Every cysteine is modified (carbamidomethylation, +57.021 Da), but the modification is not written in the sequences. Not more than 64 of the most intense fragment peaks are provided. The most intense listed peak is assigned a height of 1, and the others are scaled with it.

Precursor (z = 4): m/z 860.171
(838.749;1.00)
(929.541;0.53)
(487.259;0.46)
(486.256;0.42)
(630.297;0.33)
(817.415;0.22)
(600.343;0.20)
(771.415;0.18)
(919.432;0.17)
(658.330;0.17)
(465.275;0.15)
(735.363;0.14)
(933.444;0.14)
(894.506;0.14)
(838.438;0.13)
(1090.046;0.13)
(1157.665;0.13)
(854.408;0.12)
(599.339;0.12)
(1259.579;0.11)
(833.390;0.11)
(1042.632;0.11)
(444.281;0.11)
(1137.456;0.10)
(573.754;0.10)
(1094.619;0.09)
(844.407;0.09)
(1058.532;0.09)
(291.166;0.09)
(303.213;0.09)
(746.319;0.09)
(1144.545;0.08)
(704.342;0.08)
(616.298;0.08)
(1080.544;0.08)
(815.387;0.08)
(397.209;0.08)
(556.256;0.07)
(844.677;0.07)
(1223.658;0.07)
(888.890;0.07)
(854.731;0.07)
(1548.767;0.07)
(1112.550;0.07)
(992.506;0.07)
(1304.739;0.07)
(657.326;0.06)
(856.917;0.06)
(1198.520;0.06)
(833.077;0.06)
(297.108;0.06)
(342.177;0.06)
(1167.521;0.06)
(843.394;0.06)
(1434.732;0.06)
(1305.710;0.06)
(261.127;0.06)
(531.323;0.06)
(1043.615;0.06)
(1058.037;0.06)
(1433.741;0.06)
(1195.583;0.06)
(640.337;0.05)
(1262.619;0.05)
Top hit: KM[Oxidation]DNAKPCGGAIPLCM[Oxidation]IDEFDLPTSIIDRK, probability 90%
Elemental formula: C146H241N39O48S4 | Monoisotopic mass: 3436.6499 Da | Intensity explained: 34% | Bond coverage: 14 of 29 | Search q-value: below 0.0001 | From protein: Geranylgeranyl diphosphate reductase, chloroplastic (GGR, D7FRX5) | Location: 85-114
Explained peaks:
| m/z | ion |
|---|---|
| 929.541 | y8 |
| 630.297 | b12++ |
| 465.275 | y8++ |
| 735.363 | b14++ |
| 1090.046 | y18++ |
| 1157.665 | y10 |
| 1259.579 | b12 |
| 1042.632 | y9 |
| 573.754 | b11++ |
| 1058.532 | y18-CH4SO++ isotope |
| 303.213 | y2 |
| 746.319 | int. PLCM[Oxidation]ID |
| 704.342 | b6 |
| 815.387 | b15++ |
| 556.256 | int. PCGGAI |
| 888.890 | b16++ |
| 1548.767 | y13 |
| 1304.739 | y11 |
| 1198.520 | b21++ |
| 1434.732 | y12 isotope |
| 531.323 | y4 |
| 1058.037 | y18-CH4SO++ |
| 1433.741 | y12 |
| 1195.583 | b12-CH4SO |
| 640.337 | b6-CH4SO |

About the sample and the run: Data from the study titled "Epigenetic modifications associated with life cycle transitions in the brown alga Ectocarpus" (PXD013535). The sample under study is from Ectocarpus siliculosus. The study surveys histone post-translational modifications in the brown alga Ectocarpus by mass spectrometry of gel-purified histones. It combines this census with ChIP-seq and RNA-seq of sporophyte and gametophyte generations to relate histone marks to generation-biased gene expression. The deposited runs are identification runs. Sample conditions: strain: Ec32; material: histones from isolated nuclei; extract: acid-extracted histones, SDS-PAGE gel band, protease digest. Protease for the digest: trypsin. Instrument: Q Exactive HF-X; fragmentation: HCD.